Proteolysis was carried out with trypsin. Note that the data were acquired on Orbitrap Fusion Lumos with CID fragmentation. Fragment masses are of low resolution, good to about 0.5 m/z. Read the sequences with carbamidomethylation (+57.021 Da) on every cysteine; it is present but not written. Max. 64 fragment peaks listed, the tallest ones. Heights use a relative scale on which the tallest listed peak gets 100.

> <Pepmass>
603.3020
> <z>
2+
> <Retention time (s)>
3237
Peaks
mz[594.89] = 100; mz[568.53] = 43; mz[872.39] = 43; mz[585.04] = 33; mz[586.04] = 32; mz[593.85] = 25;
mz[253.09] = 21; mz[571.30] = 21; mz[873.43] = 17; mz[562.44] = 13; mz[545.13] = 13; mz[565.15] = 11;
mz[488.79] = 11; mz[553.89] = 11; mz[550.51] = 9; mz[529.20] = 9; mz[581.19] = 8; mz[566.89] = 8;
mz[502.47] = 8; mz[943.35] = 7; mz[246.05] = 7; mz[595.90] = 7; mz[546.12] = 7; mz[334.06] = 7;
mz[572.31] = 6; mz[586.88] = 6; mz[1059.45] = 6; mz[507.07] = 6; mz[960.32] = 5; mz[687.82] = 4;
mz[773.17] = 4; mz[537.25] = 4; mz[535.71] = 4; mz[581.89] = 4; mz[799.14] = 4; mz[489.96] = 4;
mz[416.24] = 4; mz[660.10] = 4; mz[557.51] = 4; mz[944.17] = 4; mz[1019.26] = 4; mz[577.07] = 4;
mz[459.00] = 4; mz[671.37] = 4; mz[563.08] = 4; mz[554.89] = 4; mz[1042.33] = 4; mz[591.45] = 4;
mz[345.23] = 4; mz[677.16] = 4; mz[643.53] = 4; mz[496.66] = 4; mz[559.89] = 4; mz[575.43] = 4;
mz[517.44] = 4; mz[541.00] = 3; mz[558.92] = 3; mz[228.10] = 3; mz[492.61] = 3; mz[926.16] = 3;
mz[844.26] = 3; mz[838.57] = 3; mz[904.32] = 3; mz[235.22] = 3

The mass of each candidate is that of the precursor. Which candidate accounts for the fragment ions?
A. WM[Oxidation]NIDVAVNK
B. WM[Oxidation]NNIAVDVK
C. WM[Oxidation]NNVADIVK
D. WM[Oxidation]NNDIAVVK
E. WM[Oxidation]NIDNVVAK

(D)
Matched b and y ions: 4 for A, 7 for B, 8 for C, 11 for D and 5 for E.

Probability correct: 98%
Fragment assignments:
* 246.05 = y2
* 345.23 = y3
* 416.24 = y4
* 529.20 = y5
* 872.39 = y8
* 334.06 = b2
* 677.16 = b5
* 960.32 = b8
* 1059.45 = b9
* 228.10 = y2-18
* 545.13 = b4-17
* 660.10 = b5-17
* 773.17 = b6-17
* 844.26 = b7-17
* 943.35 = b8-17
* 1042.33 = b9-17
* 873.43 = y8+i
* 944.17 = b8-17+i